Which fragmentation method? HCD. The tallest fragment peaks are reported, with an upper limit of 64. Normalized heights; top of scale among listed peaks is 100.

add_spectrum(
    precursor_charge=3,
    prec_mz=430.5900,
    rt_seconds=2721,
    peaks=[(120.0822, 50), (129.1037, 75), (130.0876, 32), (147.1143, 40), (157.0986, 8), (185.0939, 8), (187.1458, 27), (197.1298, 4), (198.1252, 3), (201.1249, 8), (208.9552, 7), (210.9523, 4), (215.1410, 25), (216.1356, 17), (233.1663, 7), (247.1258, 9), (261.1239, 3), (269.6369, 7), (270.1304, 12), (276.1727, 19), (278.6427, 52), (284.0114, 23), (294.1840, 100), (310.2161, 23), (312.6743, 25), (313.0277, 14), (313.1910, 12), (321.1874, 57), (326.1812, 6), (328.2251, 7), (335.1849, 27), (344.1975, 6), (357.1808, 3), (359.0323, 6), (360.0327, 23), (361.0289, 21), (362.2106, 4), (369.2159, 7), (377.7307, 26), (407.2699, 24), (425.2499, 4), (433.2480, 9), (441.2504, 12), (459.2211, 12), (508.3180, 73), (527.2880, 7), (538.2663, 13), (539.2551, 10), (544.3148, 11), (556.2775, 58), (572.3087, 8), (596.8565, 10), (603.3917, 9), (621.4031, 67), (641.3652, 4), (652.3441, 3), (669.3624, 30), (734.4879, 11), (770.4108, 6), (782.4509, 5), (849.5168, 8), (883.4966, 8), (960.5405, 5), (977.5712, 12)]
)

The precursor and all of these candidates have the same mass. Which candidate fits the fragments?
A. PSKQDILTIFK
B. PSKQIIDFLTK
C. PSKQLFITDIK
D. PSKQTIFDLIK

It's A: PSKQDILTIFK.

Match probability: 0.99
Explained peaks: 147.1143 (y1), 294.1840 (y2), 407.2699 (y3), 508.3180 (y4), 621.4031 (y5), 734.4879 (y6), 849.5168 (y7), 977.5712 (y8), 596.8565 (y10++), 185.0939 (b2), 313.1910 (b3), 157.0986 (b3++), 441.2504 (b4), 556.2775 (b5), 278.6427 (b5++), 669.3624 (b6), 335.1849 (b6++), 782.4509 (b7), 883.4966 (b8), 129.1037 (y1-H2O), 130.0876 (y1-NH3), 276.1727 (y2-H2O), 603.3917 (y5-H2O), 960.5405 (y8-NH3), 538.2663 (b5-H2O), 539.2551 (b5-NH3), 269.6369 (b5-H2O++), 270.1304 (b5-NH3++), 326.1812 (b6-H2O++), 433.2480 (b8-H2O++), 641.3652 (a6), 187.1458 (LT-CO internal), 197.1298 (LT-H2O internal), 198.1252 (SK-H2O internal), 215.1410 (LT internal), 216.1356 (SK internal), 310.2161 (ILT-H2O internal), 328.2251 (ILT internal), 344.1975 (SKQ internal), 357.1808 (QDI internal), 362.2106 (TIF internal), 459.2211 (SKQD internal), 120.0822 (immonium F)